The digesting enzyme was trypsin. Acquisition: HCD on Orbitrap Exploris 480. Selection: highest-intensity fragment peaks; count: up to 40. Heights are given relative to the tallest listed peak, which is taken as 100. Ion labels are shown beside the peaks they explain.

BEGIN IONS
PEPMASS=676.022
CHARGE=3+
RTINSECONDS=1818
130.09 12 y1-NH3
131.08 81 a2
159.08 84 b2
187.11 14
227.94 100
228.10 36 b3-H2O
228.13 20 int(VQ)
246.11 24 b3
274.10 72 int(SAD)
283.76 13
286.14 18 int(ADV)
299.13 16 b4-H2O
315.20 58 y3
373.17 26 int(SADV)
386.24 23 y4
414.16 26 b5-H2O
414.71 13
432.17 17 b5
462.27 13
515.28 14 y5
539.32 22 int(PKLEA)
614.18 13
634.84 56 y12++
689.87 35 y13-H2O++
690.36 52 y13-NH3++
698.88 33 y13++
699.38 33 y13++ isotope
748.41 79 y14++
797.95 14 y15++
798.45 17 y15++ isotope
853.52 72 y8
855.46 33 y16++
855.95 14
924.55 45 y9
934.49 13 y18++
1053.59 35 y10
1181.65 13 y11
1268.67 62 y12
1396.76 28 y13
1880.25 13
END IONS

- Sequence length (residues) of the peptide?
  20 residues.

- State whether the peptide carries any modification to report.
  Nope.

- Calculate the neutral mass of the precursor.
  Subtract 1.00728 from the m/z and multiply the result by 3: 2025.044 Da.

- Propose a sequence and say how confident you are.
  SASADVVQSQEAPKLEAPAK
Estimated confidence: almost certain, 99%

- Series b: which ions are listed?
  b2, b3 and b5.

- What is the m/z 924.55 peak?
  Peak at m/z 924.55, assigned y9: the last 9 residues (APKLEAPAK), charge 1+.